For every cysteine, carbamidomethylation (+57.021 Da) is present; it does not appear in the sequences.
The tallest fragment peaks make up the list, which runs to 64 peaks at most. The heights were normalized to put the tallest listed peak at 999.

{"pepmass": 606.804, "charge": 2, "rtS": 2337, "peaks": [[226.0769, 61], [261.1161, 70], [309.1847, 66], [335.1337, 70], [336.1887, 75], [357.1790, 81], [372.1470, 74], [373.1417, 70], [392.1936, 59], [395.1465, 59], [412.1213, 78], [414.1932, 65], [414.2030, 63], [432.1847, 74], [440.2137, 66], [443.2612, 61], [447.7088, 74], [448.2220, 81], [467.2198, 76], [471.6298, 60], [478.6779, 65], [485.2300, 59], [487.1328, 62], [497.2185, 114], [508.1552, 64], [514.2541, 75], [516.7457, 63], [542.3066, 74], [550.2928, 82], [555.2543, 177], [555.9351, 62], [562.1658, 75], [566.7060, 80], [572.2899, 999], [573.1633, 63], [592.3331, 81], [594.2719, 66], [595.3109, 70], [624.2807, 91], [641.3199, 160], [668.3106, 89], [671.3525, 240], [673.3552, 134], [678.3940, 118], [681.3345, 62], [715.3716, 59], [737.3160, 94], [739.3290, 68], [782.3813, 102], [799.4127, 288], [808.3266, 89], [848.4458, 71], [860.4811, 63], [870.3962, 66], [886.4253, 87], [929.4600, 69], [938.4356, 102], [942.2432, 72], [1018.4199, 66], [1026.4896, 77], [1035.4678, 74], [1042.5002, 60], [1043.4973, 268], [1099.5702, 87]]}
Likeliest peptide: GLNEQVPHYR
Match probability: 70%
Lower-ranked matches: -
Peak labels:
y4	572.29
y5	671.35
y5++	336.19
y6	799.41
y8	1042.50
b4	414.20
b6	641.32
y4-NH3	555.25
y6-NH3	782.38
internal-NEQ	372.15
internal-LNEQ	485.23

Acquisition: Conditions of this sample: organism: Macaca fascicularis; material: sperm. The digest was prepared with trypsin. Recorded on timsTOF Pro.